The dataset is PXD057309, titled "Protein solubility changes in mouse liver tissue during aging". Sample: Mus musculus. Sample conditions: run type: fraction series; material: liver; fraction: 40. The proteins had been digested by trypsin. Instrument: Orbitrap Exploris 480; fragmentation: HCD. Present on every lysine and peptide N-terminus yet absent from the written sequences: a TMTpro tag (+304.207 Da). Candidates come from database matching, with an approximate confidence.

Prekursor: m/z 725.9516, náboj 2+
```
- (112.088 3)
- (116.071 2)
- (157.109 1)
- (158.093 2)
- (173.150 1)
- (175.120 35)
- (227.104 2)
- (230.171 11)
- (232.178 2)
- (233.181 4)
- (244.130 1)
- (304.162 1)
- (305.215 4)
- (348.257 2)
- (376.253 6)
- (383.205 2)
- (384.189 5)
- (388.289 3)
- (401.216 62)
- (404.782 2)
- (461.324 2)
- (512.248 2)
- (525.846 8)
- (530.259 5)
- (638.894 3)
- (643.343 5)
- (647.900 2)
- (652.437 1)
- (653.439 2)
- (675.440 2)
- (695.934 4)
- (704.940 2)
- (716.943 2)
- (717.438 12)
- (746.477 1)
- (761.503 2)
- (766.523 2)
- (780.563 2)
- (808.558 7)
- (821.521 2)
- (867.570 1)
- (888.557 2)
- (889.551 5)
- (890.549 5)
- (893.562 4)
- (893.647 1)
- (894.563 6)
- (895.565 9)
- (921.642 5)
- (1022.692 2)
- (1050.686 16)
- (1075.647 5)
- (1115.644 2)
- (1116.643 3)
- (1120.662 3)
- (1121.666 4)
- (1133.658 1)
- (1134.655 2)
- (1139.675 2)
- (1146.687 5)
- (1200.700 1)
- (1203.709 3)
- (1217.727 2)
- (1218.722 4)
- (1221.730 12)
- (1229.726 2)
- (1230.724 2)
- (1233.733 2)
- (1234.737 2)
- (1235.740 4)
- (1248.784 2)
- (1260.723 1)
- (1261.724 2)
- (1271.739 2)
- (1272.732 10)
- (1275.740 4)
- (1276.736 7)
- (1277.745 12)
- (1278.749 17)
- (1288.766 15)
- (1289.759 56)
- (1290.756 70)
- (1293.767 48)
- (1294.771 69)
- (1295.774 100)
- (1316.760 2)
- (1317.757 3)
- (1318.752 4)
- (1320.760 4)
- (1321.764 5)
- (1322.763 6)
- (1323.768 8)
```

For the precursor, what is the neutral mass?
First m/z − 1.00728, then × 2: 1449.889 Da.

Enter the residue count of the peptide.
Length: 7 residues.

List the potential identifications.
AKLEPER, probability 99%

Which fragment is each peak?
112.088 immonium R-NH3; 157.109 y1-H2O; 158.093 y1-NH3; 175.120 y1; 304.162 y2; 305.215 tag ion; 348.257 a1; 376.253 b1; 383.205 y3-H2O; 384.189 y3-NH3; 401.216 y3; 512.248 y4-H2O; 525.846 b4++; 530.259 y4; 638.894 b6++; 643.343 y5; 675.440 internal KLE; 716.943 p-H2O++; 717.438 p-NH3++; 780.563 a2; 808.558 b2; 893.647 a3; 921.642 b3; 1022.692 a4; 1050.686 b4; 1075.647 y6

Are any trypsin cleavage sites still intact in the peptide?
1, namely after K2.